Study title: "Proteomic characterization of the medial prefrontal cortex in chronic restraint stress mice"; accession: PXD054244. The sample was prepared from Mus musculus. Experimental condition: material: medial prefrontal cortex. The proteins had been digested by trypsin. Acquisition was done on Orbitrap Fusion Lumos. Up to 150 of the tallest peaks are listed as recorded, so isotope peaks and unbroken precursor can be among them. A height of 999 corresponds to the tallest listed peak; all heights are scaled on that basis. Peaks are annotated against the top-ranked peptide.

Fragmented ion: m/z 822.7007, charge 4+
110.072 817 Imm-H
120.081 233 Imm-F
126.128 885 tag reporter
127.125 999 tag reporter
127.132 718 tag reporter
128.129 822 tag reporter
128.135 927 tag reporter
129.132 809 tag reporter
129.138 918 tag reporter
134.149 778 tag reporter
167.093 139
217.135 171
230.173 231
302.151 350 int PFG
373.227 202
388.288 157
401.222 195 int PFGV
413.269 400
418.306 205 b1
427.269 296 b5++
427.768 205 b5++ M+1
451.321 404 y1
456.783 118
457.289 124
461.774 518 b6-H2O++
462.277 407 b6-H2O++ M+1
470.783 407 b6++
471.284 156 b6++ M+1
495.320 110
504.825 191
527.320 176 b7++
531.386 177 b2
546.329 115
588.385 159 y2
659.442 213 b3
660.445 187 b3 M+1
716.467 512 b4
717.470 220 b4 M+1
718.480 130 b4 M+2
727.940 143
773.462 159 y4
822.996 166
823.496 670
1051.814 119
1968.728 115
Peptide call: [TMTpro]-LLQGHSIPFGVIFGGTDLNEDANHK[TMTpro]
Conf.: 0.90
PTMs: a TMTpro tag on the N-terminus and a TMTpro tag on K25; Molecular formula: C136[13C]14H233N35[15N]4O43; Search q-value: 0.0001; Protein match: Glycosyltransferase 1 domain-containing protein 1 (Glt1d1, A4FUP9); Precursor neutral mass: 3286.774 Da; Residues the ladder does not order: P8-D21, A22-N23